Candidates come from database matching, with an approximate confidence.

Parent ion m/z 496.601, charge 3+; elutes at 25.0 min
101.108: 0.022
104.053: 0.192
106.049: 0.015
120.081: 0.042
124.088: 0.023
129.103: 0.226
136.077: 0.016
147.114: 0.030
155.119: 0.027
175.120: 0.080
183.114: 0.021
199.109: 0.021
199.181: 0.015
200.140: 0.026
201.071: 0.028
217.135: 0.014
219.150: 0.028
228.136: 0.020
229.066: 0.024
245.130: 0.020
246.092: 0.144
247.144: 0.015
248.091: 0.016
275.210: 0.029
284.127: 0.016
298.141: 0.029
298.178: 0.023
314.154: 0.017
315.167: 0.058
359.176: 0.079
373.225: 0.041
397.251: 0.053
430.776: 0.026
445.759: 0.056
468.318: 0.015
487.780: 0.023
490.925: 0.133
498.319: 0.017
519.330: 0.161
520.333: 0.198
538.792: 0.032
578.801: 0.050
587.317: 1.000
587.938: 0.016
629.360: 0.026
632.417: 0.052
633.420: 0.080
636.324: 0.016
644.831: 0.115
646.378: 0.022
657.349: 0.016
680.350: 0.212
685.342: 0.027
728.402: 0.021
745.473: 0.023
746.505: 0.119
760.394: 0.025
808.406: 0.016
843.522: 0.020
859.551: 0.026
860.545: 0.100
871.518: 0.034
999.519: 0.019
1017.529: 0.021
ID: KADPGELMMALRR
Probability: 0.99
Next best: none found
Modified residues: none; Calculated monoisotopic mass: 1486.7748 Da; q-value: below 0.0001; Observed mass: 1486.781 Da
Assignments: 175.120 (y1), 646.378 (y5), 445.759 (y7++), 538.792 (y9++), 587.317 (y10++), 644.831 (y11++), 680.350 (y12++), 200.140 (b2), 315.167 (b3), 498.319 (y4-NH3), 629.360 (y5-NH3), 760.394 (y6-NH3), 578.801 (y10-NH3++), 636.324 (y11-NH3++), 183.114 (b2-NH3), 298.141 (b3-NH3), 101.108 (a1), 490.925 (parent-NH3+++), 284.127 (internal ADP), 104.053 (immonium M)

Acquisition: The sample under study is from Desulfofundulus sp. TPOSR. The sample: strain: TPOSR (DSM 110707); genome: GCF_011393055.1; material: cells; treatment: lactate (20 mM) as electron donor; time: mid-exponential phase. Protein cleavage by trypsin. Instrument and fragmentation method: Orbitrap Exploris 480, HCD.